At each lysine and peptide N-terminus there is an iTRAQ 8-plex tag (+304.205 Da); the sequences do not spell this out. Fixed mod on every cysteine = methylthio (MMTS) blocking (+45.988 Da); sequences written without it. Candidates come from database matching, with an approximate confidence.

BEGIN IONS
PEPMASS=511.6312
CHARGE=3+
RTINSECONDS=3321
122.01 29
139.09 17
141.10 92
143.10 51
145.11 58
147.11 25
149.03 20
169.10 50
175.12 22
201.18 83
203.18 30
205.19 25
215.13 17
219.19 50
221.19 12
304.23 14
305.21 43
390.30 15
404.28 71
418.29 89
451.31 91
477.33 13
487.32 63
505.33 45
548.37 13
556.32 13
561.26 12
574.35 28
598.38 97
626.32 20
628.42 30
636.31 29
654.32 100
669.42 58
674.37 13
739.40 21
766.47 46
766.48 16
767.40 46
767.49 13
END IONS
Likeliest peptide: LSCLPAFK (99%)
Modified residues: only the fixed ones
Theoretical neutral mass: 1531.8716 Da
Precursor error: +0.1 ppm
Intensity explained: 55%
From protein: Cytoplasmic dynein 1 heavy chain 1 (DYNC1H1, Q14204)
Position in protein: 3938-3945
Peak identities:
mz,ion
654.32,b3
598.38,y2
141.10,internal PA-CO
451.31,y1
418.29,b1
487.32,b2-H2O
669.42,y3
169.10,internal PA
767.40,b4
505.33,b2
305.21,tag ion
636.31,b3-H2O
626.32,a3
766.48,y4
390.30,a1
477.33,a2

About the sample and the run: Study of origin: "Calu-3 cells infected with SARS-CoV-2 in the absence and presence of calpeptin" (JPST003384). The sample comes from Homo sapiens. Sample conditions: strain: Calu-3; material: cells. The digest was prepared with trypsin. Measurements were performed with TripleTOF 5600 as the instrument.